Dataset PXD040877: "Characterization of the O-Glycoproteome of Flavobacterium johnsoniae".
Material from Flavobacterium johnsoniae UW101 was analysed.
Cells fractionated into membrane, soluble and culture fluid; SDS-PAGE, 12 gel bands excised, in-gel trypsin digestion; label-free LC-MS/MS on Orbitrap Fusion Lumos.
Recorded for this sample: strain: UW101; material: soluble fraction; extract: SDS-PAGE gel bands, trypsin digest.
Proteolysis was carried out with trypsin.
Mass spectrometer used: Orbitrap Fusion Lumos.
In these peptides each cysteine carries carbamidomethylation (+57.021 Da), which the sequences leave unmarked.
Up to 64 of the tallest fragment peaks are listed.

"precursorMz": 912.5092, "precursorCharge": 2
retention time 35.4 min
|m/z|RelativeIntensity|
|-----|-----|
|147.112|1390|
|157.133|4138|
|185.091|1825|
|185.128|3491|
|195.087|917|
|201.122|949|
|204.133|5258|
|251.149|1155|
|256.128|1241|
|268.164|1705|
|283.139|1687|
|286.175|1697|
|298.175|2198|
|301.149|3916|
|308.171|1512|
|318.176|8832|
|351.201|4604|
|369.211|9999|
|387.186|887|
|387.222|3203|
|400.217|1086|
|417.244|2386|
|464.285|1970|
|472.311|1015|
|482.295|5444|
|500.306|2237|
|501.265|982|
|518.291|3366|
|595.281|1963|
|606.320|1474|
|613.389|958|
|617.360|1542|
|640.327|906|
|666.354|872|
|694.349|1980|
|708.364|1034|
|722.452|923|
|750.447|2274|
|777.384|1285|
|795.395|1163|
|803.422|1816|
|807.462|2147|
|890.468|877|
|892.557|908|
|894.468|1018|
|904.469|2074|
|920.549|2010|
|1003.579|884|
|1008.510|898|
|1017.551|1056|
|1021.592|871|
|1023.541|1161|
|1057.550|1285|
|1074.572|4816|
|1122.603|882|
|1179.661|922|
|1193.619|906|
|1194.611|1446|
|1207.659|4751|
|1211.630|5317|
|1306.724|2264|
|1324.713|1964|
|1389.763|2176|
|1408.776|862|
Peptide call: AITTILHGLTGEVTVNGK (near certain)
Theoretical neutral mass: 1823.0153 Da
Precursor mass error: -6.3 ppm
Bond coverage: 15 of 17
Protein: Copper-containing nitrite reductase (Fjoh_2418, A5FH74)
Protein positions: 419-436
Organism: Flavobacterium johnsoniae
Order taken from the database: A1-I2, G11-E12
Marked peaks:
147.112 y1
157.133 a2
185.128 b2
195.087 int. HG
201.122 int. VT
204.133 y2
251.149 int. LH
268.164 b3-H2O
286.175 b3
301.149 y3-NH3
308.171 int. LHG
318.176 y3
369.211 b4-H2O
387.186 int. TGEV
387.222 b4
400.217 y4-NH3
417.244 y4
472.311 a5
482.295 b5-H2O
500.306 b5
501.265 y5-NH3
518.291 y5
606.320 y12 2+
613.389 b6
617.360 y6
722.452 a7
750.447 b7
803.422 y8
807.462 b8
892.557 a9
904.469 y9
920.549 b9
1017.551 y10
1021.592 b10
1057.550 y11-NH3
1074.572 y11
1179.661 a12
1193.619 y12-H2O
1194.611 y12-NH3
1207.659 b12
1211.630 y12
1306.724 b13
1324.713 y13
1389.763 b14-H2O